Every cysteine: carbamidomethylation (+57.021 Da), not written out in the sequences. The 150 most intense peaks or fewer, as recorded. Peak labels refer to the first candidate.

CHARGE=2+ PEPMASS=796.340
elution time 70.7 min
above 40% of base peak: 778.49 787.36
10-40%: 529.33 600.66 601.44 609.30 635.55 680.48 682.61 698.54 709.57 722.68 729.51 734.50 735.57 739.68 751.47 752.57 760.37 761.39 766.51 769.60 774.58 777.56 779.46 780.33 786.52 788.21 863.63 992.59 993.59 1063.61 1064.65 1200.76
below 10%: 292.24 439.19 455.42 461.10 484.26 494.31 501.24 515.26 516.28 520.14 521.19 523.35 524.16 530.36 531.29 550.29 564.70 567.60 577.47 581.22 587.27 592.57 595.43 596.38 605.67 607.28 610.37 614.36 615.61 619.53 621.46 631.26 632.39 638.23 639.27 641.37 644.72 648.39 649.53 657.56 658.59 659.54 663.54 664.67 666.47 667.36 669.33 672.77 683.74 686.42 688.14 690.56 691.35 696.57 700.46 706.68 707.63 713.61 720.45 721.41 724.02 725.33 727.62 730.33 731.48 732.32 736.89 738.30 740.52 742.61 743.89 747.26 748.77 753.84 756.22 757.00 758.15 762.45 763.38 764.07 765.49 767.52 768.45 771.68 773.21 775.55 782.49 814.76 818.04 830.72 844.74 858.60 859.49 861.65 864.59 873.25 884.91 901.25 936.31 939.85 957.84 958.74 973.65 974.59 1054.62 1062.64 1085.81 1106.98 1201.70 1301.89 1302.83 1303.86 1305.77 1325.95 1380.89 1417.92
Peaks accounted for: 635.55: y5, 734.50: y6 +V, 863.63: y7 +E, 992.59: y8 +E, 1063.61: y9 +A, 1200.76: y10 +H, 682.61: y11²⁺ +Y, 529.33: b4, 729.51: b6 +AE, 858.60: b7 +E, 709.57: b12²⁺, 974.59: y8-H2O, 787.36: prec-H2O²⁺, 530.36: b4+i, 730.33: b6+i, 735.57: y6+i, 859.49: b7+i, 864.59: y7+i, 1064.65: y9+i, 1201.70: y10+i
What it could be:
- (fo)-TVYHAEEVQCDGR (very likely)
Modified residues: formylation on the N-terminus; Elemental formula: C65H98N20O25S; Cleavages seen: 8 of 12; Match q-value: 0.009; Protein: Cysteine and glycine-rich protein 2 (CSRP2, Q16527); Location: 16-28

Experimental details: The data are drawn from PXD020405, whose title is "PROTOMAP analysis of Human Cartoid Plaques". Taxonomy: Homo sapiens. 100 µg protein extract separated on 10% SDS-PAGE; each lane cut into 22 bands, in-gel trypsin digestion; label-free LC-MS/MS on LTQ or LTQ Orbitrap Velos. Experimental condition: material: carotid atherosclerotic plaque tissue; clinical group: carotid atherosclerosis; method: SDS-PAGE in-gel tryptic digest, label-free LC-MS/MS; fraction: gel band 21. Proteolytic enzyme: trypsin. Fragmentation = CID. Fragment tolerance: 0.5 m/z.